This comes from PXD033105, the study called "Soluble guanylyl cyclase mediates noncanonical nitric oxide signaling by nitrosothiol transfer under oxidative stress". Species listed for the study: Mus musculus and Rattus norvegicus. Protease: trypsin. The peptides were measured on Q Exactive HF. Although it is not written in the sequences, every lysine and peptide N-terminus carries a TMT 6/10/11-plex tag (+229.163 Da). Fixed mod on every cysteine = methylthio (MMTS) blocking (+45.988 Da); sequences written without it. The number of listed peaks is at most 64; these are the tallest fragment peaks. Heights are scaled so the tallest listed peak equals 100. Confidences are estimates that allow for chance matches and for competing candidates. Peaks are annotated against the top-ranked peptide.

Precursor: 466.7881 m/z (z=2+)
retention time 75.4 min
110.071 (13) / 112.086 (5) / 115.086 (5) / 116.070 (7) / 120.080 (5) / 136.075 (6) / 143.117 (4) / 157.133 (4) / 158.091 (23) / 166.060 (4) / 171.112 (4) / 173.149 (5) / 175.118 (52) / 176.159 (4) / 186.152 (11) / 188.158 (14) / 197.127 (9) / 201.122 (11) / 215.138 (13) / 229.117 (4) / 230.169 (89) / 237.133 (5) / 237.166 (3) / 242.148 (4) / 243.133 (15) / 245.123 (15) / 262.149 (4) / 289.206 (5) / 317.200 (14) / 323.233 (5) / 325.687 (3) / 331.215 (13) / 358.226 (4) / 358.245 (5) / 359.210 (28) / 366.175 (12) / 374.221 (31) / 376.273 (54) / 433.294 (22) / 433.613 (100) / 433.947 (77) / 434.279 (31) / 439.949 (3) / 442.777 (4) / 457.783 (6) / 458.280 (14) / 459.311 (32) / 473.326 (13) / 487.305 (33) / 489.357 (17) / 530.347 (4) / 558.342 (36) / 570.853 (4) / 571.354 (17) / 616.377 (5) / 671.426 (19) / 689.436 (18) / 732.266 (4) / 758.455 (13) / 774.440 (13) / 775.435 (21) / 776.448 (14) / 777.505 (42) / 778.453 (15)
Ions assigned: 112.086 (immonium R-NH3) | 158.091 (y1-NH3) | 175.118 (y1) | 230.169 (tag ion) | 242.148 (int(GIA)) | 245.123 (y2-NH3) | 262.149 (y2) | 289.206 (a1) | 317.200 (b1) | 374.221 (b2) | 457.783 (precursor-H2O^2) | 459.311 (a3) | 487.305 (b3) | 530.347 (a4) | 558.342 (b4) | 616.377 (y6) | 671.426 (b5) | 758.455 (b6)
Candidates, best first:
1. SGIALSR (95%)
Modifications: only the fixed ones
Elemental formula: C37[13C]4H74N11[15N]O12
Share of listed intensity explained: 36%
Bonds covered: 6 of 6
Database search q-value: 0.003